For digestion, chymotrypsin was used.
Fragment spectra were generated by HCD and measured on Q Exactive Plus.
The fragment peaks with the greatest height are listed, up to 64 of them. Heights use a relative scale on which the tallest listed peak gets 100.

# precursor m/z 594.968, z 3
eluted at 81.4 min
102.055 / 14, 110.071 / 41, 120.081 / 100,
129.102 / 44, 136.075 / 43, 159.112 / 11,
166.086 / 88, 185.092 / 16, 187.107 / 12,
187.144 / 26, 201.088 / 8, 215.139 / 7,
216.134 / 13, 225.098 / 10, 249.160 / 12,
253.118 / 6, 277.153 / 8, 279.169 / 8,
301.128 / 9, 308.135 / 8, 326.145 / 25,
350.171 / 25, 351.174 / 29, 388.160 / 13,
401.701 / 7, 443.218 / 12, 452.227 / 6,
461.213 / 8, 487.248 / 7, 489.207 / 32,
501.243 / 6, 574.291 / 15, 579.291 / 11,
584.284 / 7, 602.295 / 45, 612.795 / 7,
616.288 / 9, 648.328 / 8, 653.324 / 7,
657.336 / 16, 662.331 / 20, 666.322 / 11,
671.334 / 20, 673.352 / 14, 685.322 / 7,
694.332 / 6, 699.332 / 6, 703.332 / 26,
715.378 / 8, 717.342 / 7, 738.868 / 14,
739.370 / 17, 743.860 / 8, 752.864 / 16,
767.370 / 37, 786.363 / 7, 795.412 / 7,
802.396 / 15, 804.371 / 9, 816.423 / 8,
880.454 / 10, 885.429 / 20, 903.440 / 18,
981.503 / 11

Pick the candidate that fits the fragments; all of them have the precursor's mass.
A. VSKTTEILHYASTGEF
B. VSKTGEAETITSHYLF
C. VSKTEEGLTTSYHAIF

(B)
Count the b and y ions that match: 2 for A, 15 for B and 5 for C.

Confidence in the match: 0.99
Ions assigned:
- 102.055: imm. E
- 110.071: imm. H
- 120.081: imm. F
- 136.075: imm. Y
- 159.112: a2
- 166.086: y1
- 187.107: b2
- 187.144: TI-CO internal
- 201.088: EA internal
- 215.139: TI internal
- 216.134: SK internal
- 225.098: SH internal
- 249.160: YL-CO internal
- 277.153: YL internal
- 279.169: y2
- 301.128: HY internal
- 308.135: TSH-H2O internal
- 326.145: TSH internal
- 388.160: SHY internal
- 401.701: b8^2
- 443.218: b9-H2O^2
- 452.227: b9^2
- 489.207: TSHY internal
- 501.243: SHYL internal
- 579.291: y4
- 662.331: b13-H2O^2
- 666.322: y5
- 671.334: b13^2
- 673.352: b7
- 743.860: b14-H2O^2
- 752.864: b14^2
- 767.370: y6
- 802.396: b8
- 880.454: y7
- 885.429: b9-H2O
- 903.440: b9
- 981.503: y8